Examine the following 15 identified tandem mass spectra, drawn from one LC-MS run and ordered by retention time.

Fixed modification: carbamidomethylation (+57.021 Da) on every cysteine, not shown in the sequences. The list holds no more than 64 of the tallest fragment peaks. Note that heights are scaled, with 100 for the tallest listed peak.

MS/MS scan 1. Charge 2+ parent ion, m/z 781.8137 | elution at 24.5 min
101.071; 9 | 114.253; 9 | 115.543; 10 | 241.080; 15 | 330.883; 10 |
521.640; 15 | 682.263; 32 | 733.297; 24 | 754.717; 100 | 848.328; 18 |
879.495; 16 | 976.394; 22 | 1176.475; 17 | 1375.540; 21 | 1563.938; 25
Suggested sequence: EEQAEQDGEEEGGR [good, 90%]
Precursor error: +0.0 ppm
Peak labels: 733.297 -> y7, 848.328 -> y8, 976.394 -> y9, 1176.475 -> y11, 241.080 -> b2-H2O, 101.071 -> immonium Q

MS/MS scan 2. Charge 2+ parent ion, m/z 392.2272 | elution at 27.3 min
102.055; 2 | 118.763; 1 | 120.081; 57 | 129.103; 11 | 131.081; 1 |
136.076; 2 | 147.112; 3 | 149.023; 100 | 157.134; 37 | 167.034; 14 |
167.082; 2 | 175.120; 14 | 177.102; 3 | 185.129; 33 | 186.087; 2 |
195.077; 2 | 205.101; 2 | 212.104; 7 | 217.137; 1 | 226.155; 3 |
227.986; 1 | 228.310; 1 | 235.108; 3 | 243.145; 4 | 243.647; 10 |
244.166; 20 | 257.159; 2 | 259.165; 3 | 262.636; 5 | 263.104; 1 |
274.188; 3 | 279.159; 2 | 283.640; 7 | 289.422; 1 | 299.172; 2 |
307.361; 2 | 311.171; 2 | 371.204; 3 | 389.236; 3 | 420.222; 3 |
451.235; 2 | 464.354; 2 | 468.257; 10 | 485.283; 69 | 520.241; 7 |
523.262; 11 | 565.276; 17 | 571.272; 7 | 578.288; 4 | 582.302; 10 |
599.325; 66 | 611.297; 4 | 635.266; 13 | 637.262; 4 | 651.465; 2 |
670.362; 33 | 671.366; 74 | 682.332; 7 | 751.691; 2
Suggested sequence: IANPNVR [firm, 99%]
Precursor error: -0.0 ppm
Peak labels: 175.120 -> y1, 274.188 -> y2, 485.283 -> y4, 243.145 -> y4++, 599.325 -> y5, 670.362 -> y6, 185.129 -> b2, 299.172 -> b3, 257.159 -> y2-NH3, 371.204 -> y3-NH3, 468.257 -> y4-NH3, 582.302 -> y5-NH3, 157.134 -> a2, 311.171 -> internal-PNV

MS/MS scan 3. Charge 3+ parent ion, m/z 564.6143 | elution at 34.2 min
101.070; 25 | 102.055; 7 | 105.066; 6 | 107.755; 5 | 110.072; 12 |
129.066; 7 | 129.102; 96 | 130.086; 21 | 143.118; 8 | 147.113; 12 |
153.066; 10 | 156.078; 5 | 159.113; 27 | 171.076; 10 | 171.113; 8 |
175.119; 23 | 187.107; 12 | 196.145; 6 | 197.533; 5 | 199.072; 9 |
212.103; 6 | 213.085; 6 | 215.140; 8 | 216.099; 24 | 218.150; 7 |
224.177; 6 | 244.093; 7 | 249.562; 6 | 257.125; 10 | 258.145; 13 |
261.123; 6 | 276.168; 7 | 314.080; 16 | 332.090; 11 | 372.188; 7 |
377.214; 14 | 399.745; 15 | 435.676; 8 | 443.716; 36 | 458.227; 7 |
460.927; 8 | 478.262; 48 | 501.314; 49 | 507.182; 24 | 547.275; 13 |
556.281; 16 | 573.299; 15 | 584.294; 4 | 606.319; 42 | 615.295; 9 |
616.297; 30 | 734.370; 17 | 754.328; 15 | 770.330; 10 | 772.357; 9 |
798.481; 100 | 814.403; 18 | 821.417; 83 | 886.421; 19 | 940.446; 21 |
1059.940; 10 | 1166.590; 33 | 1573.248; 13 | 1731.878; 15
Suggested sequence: QLSEQEGVSQQTTTR [good, 90%]
Precursor error: +5.2 ppm
Peak labels: 175.119 -> y1, 276.168 -> y2, 377.214 -> y3, 478.262 -> y4, 606.319 -> y5, 734.370 -> y6, 821.417 -> y7, 458.227 -> b4, 772.357 -> b7, 754.328 -> b7-H2O, 940.446 -> b9-H2O, 101.070 -> a1, 372.188 -> internal-GVSQ, 102.055 -> immonium E

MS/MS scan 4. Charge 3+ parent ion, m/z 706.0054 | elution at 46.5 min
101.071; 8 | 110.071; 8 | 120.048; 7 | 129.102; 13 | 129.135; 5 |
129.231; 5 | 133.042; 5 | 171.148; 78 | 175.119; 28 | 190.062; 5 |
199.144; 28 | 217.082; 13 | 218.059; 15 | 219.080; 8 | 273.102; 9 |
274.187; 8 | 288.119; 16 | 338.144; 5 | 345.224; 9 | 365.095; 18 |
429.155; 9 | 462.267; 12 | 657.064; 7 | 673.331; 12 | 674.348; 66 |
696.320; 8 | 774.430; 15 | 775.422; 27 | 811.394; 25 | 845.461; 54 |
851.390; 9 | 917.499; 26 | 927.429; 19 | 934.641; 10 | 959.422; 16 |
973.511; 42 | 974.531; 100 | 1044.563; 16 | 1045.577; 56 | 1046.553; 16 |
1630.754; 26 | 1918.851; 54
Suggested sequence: VVSEASIQM(ox)DTQHPDSISR [good, 90%]
Precursor error: +1.9 ppm
Peak labels: 175.119 -> y1, 462.267 -> y4, 674.348 -> y6, 811.394 -> y7, 1630.754 -> y14, 851.390 -> y15++, 959.422 -> y17++, 199.144 -> b2, 927.429 -> y17-CH4SO++, 171.148 -> a2, 288.119 -> internal-SEA, 101.071 -> immonium Q, 110.071 -> immonium H
Probably mixed in: GCM(ox)AGAAVCVAAVR, charge 2, m/z 704.83; its peaks: 218.059 -> b2, 274.187 -> y2, 345.224 -> y3, 365.095 -> b3, 774.430 -> y7, 845.461 -> y8, 1044.563 -> y11

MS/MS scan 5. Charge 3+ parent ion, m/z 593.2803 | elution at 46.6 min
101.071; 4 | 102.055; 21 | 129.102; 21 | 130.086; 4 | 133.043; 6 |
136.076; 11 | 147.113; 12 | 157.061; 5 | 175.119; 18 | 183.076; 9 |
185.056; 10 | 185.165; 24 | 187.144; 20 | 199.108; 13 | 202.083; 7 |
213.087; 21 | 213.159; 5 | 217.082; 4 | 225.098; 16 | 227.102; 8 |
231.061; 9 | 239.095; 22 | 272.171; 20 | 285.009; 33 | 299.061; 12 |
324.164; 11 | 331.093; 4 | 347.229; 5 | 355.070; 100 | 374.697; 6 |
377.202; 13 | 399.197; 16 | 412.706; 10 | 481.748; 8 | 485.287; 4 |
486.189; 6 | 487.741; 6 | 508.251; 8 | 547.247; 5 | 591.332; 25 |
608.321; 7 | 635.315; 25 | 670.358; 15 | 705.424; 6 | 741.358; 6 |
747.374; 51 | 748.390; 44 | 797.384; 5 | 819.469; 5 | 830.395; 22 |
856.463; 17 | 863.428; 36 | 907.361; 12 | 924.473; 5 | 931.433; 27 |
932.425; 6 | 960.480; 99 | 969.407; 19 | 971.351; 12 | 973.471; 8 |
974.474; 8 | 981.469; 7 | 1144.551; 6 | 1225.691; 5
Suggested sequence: DDGKATTEPDLCQSLK [good, 90%]
Precursor error: -0.5 ppm
Peak labels: 147.113 -> y1, 347.229 -> y3, 635.315 -> y5, 863.428 -> y7, 960.480 -> y8, 231.061 -> b2, 129.102 -> y1-H2O, 130.086 -> y1-NH3, 101.071 -> immonium Q, 102.055 -> immonium E, 133.043 -> immonium C(cam)

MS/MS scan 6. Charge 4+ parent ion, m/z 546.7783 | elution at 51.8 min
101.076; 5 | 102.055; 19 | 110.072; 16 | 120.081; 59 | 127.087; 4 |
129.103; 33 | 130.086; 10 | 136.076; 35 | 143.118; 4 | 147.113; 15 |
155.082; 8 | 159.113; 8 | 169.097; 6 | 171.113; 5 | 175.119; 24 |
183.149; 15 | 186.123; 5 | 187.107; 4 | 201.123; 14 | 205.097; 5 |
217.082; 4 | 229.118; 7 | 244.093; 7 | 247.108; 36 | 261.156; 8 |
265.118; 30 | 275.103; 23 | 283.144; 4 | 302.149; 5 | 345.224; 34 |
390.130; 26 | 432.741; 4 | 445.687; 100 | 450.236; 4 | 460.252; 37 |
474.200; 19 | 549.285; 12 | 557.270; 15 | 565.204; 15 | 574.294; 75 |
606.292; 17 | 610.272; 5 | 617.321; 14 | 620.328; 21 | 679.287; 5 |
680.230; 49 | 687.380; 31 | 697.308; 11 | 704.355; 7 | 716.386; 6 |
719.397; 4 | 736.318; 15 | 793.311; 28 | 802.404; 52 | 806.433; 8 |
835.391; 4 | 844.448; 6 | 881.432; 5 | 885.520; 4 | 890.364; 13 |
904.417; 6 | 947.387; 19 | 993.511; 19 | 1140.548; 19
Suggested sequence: KKHNDAVAEM(ox)AEQVDQLNK [good, 90%]
Precursor error: +9.2 ppm
Peak labels: 147.113 -> y1, 261.156 -> y2, 617.321 -> y5, 716.386 -> y6, 844.448 -> y7, 129.103 -> b2++, 432.741 -> b8++, 993.511 -> b9, 1140.548 -> b10, 606.292 -> b11++, 130.086 -> y1-NH3, 102.055 -> immonium E, 110.072 -> immonium H

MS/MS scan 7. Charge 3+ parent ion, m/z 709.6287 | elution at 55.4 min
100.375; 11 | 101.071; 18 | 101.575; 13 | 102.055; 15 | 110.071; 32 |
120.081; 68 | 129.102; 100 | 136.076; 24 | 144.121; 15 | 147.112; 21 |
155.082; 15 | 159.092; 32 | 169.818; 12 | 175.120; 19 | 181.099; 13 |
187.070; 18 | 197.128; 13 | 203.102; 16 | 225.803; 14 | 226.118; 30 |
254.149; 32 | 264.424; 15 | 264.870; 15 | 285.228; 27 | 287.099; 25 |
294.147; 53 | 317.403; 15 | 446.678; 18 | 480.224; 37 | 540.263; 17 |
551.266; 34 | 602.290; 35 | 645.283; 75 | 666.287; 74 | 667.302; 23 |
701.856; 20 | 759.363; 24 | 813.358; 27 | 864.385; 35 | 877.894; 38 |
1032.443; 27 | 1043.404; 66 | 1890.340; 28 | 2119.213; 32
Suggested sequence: NKTDGPGGGGGDADDFDAWM(ox)K [good, 90%]
Precursor error: -0.2 ppm
Peak labels: 147.112 -> y1, 294.147 -> y2, 480.224 -> y3, 551.266 -> y4, 666.287 -> y5, 813.358 -> y6, 1043.404 -> y8, 129.102 -> y1-H2O, 602.290 -> y5-CH4SO, 864.385 -> y7-CH4SO, 226.118 -> b2-NH3, 287.099 -> internal-GGGD, 120.081 -> immonium F, 159.092 -> immonium W

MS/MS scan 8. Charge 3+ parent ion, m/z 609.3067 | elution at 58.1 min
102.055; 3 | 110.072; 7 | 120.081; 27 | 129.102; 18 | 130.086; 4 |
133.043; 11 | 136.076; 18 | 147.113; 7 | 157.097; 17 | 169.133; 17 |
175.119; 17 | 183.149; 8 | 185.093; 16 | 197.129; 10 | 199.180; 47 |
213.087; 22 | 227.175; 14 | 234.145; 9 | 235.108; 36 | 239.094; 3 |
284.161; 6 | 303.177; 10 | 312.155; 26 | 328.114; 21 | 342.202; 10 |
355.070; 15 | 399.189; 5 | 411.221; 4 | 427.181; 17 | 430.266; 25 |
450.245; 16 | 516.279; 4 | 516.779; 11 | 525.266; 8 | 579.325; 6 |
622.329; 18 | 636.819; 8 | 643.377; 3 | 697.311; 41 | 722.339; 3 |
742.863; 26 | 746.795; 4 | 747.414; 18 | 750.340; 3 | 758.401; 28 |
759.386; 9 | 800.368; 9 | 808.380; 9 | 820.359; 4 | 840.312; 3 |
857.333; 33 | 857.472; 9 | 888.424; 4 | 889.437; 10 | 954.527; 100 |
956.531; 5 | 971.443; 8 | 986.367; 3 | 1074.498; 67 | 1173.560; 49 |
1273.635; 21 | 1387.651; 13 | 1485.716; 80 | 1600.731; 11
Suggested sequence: ILDPDVVGEEHYNVAR [firm, 99%]
Precursor error: -1.3 ppm
Peak labels: 175.119 -> y1, 622.329 -> y5, 759.386 -> y6, 888.424 -> y7, 1074.498 -> y9, 1173.560 -> y10, 636.819 -> y11++, 1387.651 -> y12, 742.863 -> y13++, 800.368 -> y14++, 227.175 -> b2, 342.202 -> b3, 199.180 -> a2, 312.155 -> internal-PDV, 328.114 -> internal-DPD, 411.221 -> internal-PDVV, 427.181 -> internal-DPDV, 102.055 -> immonium E, 110.072 -> immonium H, 136.076 -> immonium Y
Probably mixed in: DFPVDNVPVSK, charge 2, m/z 608.81; its peaks: 147.113 -> y1, 234.145 -> y2, 430.266 -> y4, 643.377 -> y6, 758.401 -> y7, 857.472 -> y8, 954.527 -> y9

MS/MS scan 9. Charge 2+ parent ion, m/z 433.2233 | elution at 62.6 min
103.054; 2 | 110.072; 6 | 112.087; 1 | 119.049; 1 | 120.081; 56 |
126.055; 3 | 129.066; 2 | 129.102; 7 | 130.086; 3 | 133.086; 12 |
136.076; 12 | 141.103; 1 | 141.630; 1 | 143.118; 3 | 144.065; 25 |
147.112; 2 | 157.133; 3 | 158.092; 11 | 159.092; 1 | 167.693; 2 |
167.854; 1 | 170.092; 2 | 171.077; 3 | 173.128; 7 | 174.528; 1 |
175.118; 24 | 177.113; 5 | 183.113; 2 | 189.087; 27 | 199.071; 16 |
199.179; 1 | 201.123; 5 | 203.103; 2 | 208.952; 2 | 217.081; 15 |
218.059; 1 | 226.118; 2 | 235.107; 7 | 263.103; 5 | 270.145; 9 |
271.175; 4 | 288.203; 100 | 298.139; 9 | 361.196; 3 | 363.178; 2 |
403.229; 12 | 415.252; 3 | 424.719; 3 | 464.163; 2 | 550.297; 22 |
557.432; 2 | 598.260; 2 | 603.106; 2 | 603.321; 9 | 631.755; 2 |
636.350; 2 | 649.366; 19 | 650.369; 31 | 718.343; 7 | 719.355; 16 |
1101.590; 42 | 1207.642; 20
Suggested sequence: DTVFDLR [firm, 99%]
Precursor error: -2.4 ppm
Peak labels: 175.118 -> y1, 288.203 -> y2, 403.229 -> y3, 550.297 -> y4, 649.366 -> y5, 217.081 -> b2, 158.092 -> y1-NH3, 271.175 -> y2-NH3, 199.071 -> b2-H2O, 298.139 -> b3-H2O, 189.087 -> a2, 173.128 -> internal-TV-CO, 183.113 -> internal-TV-H2O, 201.123 -> internal-TV, 235.107 -> internal-FD-CO, 263.103 -> internal-FD, 112.087 -> immonium R-NH3, 120.081 -> immonium F

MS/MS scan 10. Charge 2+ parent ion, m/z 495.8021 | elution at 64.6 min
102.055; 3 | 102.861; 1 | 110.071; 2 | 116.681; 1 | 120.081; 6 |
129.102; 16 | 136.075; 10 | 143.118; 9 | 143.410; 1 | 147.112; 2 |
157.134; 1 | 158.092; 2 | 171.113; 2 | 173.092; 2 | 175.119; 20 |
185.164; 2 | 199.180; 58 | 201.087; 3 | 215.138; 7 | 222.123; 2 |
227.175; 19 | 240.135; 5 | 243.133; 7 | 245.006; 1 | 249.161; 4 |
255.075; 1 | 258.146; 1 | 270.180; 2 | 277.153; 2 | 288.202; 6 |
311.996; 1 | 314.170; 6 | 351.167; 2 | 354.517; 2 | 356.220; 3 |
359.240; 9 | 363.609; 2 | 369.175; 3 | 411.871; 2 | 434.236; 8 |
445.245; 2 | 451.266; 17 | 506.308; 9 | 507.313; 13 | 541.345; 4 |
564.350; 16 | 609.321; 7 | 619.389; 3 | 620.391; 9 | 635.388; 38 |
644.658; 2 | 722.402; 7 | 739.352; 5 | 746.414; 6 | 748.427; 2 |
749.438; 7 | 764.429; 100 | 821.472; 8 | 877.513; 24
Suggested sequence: ILEAIYIR [firm, 99%]
Precursor error: -1.3 ppm
Peak labels: 175.119 -> y1, 288.202 -> y2, 451.266 -> y3, 564.350 -> y4, 635.388 -> y5, 764.429 -> y6, 877.513 -> y7, 227.175 -> b2, 356.220 -> b3, 158.092 -> y1-NH3, 434.236 -> y3-NH3, 746.414 -> y6-H2O, 199.180 -> a2, 173.092 -> internal-EA-CO, 201.087 -> internal-EA, 215.138 -> internal-LE-CO, 243.133 -> internal-LE, 249.161 -> internal-IY-CO, 277.153 -> internal-IY, 314.170 -> internal-LEA, 102.055 -> immonium E, 136.075 -> immonium Y

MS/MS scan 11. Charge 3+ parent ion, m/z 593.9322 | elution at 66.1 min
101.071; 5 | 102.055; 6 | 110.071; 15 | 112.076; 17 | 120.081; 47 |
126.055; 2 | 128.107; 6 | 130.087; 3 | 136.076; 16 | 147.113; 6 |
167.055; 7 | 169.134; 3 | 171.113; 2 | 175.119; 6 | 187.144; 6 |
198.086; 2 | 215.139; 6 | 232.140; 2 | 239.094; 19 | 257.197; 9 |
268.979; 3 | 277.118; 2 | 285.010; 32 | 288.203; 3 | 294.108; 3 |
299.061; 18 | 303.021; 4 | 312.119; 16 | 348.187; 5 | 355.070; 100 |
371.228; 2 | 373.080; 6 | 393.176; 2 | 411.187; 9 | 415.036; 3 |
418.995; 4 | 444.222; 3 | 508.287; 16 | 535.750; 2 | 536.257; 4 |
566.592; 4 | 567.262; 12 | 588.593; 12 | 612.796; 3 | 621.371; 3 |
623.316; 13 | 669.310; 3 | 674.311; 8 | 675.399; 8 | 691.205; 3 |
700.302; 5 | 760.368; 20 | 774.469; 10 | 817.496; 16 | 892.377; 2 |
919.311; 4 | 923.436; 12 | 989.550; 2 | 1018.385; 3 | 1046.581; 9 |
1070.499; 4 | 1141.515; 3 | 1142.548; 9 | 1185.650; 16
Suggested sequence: QSFEM(ox)AFYHDGIYR [good, 90%]
Precursor error: +1.4 ppm
Peak labels: 175.119 -> y1, 508.287 -> y4, 623.316 -> y5, 760.368 -> y6, 923.436 -> y7, 1070.499 -> y8, 535.750 -> y8++, 700.302 -> y11-H2O++, 198.086 -> b2-H2O, 101.071 -> a1, 102.055 -> immonium E, 110.071 -> immonium H, 120.081 -> immonium F, 136.076 -> immonium Y

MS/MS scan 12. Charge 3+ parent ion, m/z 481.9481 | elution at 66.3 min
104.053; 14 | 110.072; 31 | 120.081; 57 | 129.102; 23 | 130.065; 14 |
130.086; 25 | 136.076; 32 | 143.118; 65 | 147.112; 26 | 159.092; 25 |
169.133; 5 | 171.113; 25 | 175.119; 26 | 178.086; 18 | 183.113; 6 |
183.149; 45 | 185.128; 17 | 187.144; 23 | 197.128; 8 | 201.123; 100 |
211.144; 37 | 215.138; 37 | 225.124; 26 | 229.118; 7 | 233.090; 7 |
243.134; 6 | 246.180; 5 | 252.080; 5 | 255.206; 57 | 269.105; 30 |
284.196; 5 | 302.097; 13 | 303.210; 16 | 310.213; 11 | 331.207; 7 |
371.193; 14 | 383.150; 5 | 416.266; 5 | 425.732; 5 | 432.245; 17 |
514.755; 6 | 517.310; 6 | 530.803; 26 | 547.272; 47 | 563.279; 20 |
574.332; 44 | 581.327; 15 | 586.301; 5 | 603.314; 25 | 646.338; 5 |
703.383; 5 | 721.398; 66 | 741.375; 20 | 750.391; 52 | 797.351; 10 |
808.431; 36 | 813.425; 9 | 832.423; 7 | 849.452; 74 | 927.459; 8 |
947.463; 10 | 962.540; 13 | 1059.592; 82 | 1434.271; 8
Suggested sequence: GLITPIVFNADRK [firm, 99%]
Precursor error: -1.4 ppm
Peak labels: 147.112 -> y1, 303.210 -> y2, 603.314 -> y5, 750.391 -> y6, 849.452 -> y7, 962.540 -> y8, 1059.592 -> y9, 171.113 -> b2, 284.196 -> b3, 129.102 -> y1-H2O, 130.086 -> y1-NH3, 586.301 -> y5-NH3, 832.423 -> y7-NH3, 143.118 -> a2, 310.213 -> internal-PIV, 120.081 -> immonium F

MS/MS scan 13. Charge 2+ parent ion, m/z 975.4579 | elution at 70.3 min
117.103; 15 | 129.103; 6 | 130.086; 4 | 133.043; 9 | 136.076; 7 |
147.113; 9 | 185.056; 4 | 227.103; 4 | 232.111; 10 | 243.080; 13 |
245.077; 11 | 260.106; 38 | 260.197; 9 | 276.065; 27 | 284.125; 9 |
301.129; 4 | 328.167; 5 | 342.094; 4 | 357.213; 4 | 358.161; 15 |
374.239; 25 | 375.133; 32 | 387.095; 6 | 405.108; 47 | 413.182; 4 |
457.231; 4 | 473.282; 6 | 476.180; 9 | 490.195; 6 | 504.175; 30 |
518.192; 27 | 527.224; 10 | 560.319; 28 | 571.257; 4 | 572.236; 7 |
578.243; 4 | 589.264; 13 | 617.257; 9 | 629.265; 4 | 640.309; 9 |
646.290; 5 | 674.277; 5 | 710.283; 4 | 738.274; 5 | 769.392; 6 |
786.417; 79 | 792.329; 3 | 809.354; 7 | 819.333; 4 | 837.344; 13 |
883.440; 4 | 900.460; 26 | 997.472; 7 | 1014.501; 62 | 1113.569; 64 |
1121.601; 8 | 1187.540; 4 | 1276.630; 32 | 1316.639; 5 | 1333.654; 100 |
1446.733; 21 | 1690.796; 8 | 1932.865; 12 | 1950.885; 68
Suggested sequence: VCDELGYVNNPEWNLK [firm, 99%]
Precursor error: +1.2 ppm
Peak labels: 147.113 -> y1, 260.197 -> y2, 374.239 -> y3, 560.319 -> y4, 786.417 -> y6, 900.460 -> y7, 1014.501 -> y8, 1113.569 -> y9, 1276.630 -> y10, 1333.654 -> y11, 1446.733 -> y12, 1690.796 -> y14, 260.106 -> b2, 375.133 -> b3, 504.175 -> b4, 617.257 -> b5, 674.277 -> b6, 837.344 -> b7, 129.103 -> y1-H2O, 130.086 -> y1-NH3, 357.213 -> y3-NH3, 769.392 -> y6-NH3, 997.472 -> y8-NH3, 819.333 -> b7-H2O, 232.111 -> a2, 476.180 -> a4, 589.264 -> a5, 646.290 -> a6, 809.354 -> a7, 227.103 -> internal-PE, 245.077 -> internal-DE, 276.065 -> internal-CD, 301.129 -> internal-WN, 358.161 -> internal-DEL, 387.095 -> internal-CDE-H2O, 405.108 -> internal-CDE, 413.182 -> internal-PEW, 518.192 -> internal-CDEL, 527.224 -> internal-NPEW, 640.309 -> internal-PEWNL, 133.043 -> immonium C(cam), 136.076 -> immonium Y

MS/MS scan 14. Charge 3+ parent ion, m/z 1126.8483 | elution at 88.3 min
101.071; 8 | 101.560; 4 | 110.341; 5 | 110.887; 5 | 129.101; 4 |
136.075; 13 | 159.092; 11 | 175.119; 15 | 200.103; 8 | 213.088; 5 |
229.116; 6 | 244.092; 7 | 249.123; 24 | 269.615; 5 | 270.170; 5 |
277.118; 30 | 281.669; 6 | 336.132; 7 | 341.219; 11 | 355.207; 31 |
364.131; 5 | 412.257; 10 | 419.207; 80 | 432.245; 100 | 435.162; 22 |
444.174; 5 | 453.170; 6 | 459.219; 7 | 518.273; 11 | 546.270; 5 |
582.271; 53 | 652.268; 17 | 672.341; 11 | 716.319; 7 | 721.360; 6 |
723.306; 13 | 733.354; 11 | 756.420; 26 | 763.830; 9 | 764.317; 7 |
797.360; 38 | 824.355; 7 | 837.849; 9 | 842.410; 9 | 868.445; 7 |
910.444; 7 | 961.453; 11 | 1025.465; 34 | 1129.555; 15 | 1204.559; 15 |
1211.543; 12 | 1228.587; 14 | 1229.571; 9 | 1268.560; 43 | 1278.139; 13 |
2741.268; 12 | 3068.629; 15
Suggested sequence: LVQAM(ox)ETIDQINEEETSYGWDLSQYPM(ox)R [good, 90%]
Precursor error: +4.8 ppm
Peak labels: 175.119 -> y1, 419.207 -> y3, 582.271 -> y4, 797.360 -> y6, 910.444 -> y7, 1025.465 -> y8, 1211.543 -> y9, 1268.560 -> y10, 716.319 -> y11++, 341.219 -> b3, 412.257 -> b4, 355.207 -> y3-CH4SO, 518.273 -> y4-CH4SO, 101.071 -> immonium Q, 136.075 -> immonium Y, 159.092 -> immonium W

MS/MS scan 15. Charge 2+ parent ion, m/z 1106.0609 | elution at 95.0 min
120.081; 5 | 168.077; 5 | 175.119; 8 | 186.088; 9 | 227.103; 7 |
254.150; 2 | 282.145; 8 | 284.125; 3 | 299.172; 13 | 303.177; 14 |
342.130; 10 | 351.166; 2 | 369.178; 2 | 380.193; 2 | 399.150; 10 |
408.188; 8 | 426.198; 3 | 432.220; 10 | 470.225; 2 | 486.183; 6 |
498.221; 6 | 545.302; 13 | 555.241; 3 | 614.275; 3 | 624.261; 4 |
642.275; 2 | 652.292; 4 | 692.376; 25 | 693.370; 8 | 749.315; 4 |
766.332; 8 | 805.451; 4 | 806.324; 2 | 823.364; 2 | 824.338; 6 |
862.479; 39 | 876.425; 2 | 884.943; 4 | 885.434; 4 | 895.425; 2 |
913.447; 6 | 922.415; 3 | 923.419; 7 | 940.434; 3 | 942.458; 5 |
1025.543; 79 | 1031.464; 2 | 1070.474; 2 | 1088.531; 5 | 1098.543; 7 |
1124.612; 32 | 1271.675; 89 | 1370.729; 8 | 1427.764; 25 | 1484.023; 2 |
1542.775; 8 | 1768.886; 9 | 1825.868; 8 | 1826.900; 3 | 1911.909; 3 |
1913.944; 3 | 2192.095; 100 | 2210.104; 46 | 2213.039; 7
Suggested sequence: QGLSGPEDGVFVYGIFLEGAR [firm, 99%]
Precursor error: +2.9 ppm
Peak labels: 175.119 -> y1, 303.177 -> y3, 432.220 -> y4, 545.302 -> y5, 692.376 -> y6, 805.451 -> y7, 862.479 -> y8, 1025.543 -> y9, 1124.612 -> y10, 1271.675 -> y11, 1370.729 -> y12, 1427.764 -> y13, 1542.775 -> y14, 1768.886 -> y16, 884.943 -> y16++, 913.447 -> y17++, 186.088 -> b2, 299.172 -> b3, 940.434 -> b10, 876.425 -> y16-NH3++, 168.077 -> b2-H2O, 282.145 -> b3-NH3, 369.178 -> b4-NH3, 426.198 -> b5-NH3, 652.292 -> b7-NH3, 766.332 -> b8-H2O, 823.364 -> b9-H2O, 824.338 -> b9-NH3, 922.415 -> b10-H2O, 923.419 -> b10-NH3, 1070.474 -> b11-NH3, 227.103 -> internal-PE, 284.125 -> internal-GPE, 342.130 -> internal-PED, 399.150 -> internal-GPED, 498.221 -> internal-PEDGV, 120.081 -> immonium F

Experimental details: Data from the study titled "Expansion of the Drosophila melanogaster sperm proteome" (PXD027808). Source species: Drosophila melanogaster. Sample conditions: strain: w1118; material: sperm from seminal vesicles; time: 7 days old; medium: cornmeal medium. Digestion of the proteins employed trypsin. Analysis was carried out on Q Exactive.